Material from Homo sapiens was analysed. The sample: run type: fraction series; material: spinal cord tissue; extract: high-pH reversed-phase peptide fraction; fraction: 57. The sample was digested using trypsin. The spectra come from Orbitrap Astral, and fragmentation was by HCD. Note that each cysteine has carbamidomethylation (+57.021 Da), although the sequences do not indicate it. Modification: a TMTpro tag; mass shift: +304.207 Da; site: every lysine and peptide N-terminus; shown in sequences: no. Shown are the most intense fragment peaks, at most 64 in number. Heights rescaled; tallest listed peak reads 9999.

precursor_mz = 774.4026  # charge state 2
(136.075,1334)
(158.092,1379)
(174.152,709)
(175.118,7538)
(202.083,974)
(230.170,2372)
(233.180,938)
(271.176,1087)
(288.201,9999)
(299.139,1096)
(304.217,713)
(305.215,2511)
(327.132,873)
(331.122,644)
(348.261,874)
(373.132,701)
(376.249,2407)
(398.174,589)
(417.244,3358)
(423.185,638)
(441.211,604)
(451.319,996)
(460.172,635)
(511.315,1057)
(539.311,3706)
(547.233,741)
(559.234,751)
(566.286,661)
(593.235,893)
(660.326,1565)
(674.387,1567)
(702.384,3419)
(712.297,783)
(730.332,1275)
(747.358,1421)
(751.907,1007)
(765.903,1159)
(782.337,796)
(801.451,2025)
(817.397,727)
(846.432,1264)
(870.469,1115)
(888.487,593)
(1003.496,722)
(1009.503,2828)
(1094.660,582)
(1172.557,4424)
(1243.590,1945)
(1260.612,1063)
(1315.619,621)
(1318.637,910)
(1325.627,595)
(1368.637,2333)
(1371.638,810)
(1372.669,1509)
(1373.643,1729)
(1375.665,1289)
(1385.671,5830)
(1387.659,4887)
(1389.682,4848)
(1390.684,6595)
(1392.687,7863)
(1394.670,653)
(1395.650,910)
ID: AYYVSNEELR
P(correct): 99%
PTMs: only the fixed ones
Formula: C63[13C]7H107N15[15N]2O22
Theoretical neutral mass: 1546.7952 Da
Share of listed intensity explained: 53%
Cleavages seen: 8 of 9
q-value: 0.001
Protein match: Elongation factor 1-gamma (EEF1G, P26641)
Protein's organism: Homo sapiens
Measured neutral mass: 1546.791 Da
Order taken from the database: N6-E7
Fragment ions:
288.201 → y2
175.118 → y1
1172.557 → y9
539.311 → b2
702.384 → b3
417.244 → y3
1009.503 → y8
305.215 → whole tag
376.249 → b1
801.451 → b4
1243.590 → b8-NH3
674.387 → a3
660.326 → y5
747.358 → y6
158.092 → y1-NH3
136.075 → Y immonium
730.332 → y6-NH3
846.432 → y7
765.903 → p-NH3^2+
870.469 → b5-H2O
299.139 → internal YY-CO
271.176 → y2-NH3
1260.612 → b8
511.315 → a2
202.083 → internal SN
348.261 → a1
327.132 → internal YY
373.132 → internal NEE
331.122 → internal SNE
888.487 → b5